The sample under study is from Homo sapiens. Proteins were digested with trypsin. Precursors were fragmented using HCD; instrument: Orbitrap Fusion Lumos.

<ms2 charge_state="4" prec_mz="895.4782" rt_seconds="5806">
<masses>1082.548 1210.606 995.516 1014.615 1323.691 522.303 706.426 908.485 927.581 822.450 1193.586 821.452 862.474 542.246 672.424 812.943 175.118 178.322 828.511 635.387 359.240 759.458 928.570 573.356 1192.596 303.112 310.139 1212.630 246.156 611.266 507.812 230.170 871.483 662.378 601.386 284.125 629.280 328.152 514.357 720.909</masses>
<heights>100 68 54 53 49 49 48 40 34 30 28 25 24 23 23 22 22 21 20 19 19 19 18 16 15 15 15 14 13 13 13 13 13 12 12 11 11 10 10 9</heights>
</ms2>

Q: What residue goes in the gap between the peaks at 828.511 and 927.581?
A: The gap amounts to 99.070; the matching residue is valine (V) at residue mass 99.068.

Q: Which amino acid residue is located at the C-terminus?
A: R, that is, arginine.

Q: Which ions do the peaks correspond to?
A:
175.118,y1 +R
246.156,y2 +A
359.240,y3 +L
522.303,y4 +Y
635.387,y5 +I
706.426,y6 +A
821.452,y7 +D
908.485,y8 +S
995.516,y9 +S
1082.548,y10 +S
1210.606,y11 +Q
1323.691,y12 +L
828.511,b7
927.581,b8 +V
1014.615,b9 +S
507.812,b9(2+)
871.483,b16(2+)
1192.596,y11-H2O
1193.586,y11-NH3
662.378,b12-H2O(2+)
812.943,b15-H2O(2+)
862.474,b16-H2O(2+)
303.112,internal MGN
310.139,internal PET-H2O
328.152,internal PET
514.357,internal GK(+229.16)V
542.246,internal PETVD
573.356,internal SAGK(+229.16)
601.386,internal GK(+229.16)VS
629.280,internal PETVDS
230.170,tag ion

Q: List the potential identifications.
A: AALSAGK(+229.16)VSPETVDSVIMGNVLQSSSDAIYLAR
How sure: secure

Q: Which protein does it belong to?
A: 3-ketoacyl-CoA thiolase, mitochondrial (ACAA2, P42765), residues 39 to 71.

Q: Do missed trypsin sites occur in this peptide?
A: 1 skipped, after K7.

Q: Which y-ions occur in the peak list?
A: y1, y2, y3, y4, y5, y6, y7, y8, y9, y10, y11 and y12.